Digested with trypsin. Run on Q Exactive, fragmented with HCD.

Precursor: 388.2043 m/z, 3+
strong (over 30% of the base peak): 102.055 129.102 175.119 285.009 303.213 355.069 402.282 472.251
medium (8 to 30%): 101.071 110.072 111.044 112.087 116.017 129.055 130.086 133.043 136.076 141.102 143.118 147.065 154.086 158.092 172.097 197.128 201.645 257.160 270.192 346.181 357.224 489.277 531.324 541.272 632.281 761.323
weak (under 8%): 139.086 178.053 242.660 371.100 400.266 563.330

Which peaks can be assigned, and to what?
- 102.055: E immonium
- 112.087: R-NH3 immonium
- 133.043: C(cam) immonium
- 158.092: y1-NH3
- 175.119: y1
- 201.645: y3(2+)
- 257.160: y4-H2O(2+)
- 270.192: b2
- 303.213: y2
- 346.181: y5(2+)
- 357.224: b3
- 402.282: y3
- 472.251: b4
- 531.324: y4
- 632.281: b5
- 761.323: b6

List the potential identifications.
RLSDC[+57.0215]EVKR
How sure: 99%

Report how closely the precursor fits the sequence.
Error in ppm: -1.2 (calculated m/z 388.2048).

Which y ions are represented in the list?
y1, y2, y3, y4 and y5.

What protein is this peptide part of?
VWFA domain-containing protein (A0A1I8G8D6), residues 881 to 889 (other genes whose proteins hold it: 1).